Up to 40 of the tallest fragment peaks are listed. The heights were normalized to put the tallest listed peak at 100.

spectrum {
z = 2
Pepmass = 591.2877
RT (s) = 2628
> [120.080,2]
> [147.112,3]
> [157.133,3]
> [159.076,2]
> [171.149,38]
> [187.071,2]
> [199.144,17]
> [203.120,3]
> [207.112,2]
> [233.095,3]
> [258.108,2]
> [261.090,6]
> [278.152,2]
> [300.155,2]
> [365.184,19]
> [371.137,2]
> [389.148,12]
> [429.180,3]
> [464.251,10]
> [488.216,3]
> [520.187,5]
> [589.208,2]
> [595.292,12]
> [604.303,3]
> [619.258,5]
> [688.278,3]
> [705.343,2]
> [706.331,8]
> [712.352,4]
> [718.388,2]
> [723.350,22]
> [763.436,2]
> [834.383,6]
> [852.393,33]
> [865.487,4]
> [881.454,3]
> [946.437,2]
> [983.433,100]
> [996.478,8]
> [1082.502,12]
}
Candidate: VVMEQMVSMK (secure)
Modified residues: none
Mass error: -3.9 ppm
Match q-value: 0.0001
Neutral mass: 1180.561 Da
Order not shown by the fragments: none
Peak assignments:
147.112 y1
278.152 y2
365.184 y3
464.251 y4
595.292 y5
723.350 y6
852.393 y7
983.433 y8
1082.502 y9
199.144 b2
705.343 y6-H2O
834.383 y7-H2O
171.149 a2
233.095 ME-CO internal
258.108 EQ internal
261.090 ME internal
371.137 MEQ-H2O internal
389.148 MEQ internal
488.216 VMEQ internal
520.187 MEQM internal

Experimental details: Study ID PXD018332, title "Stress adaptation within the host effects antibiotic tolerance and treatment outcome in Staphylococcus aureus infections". The sample was prepared from Staphylococcus aureus. Insoluble protein fraction digested with trypsin by microwave-assisted digestion (60°C, 30 min), dried, dissolved in 0.1% formic acid; nanoAcquity UPLC coupled to Q Exactive, HCD fragmentation. Recorded for this sample: extract: insoluble protein fraction, trypsin digest. Proteolysis was carried out with trypsin. Note that the instrument was Q Exactive.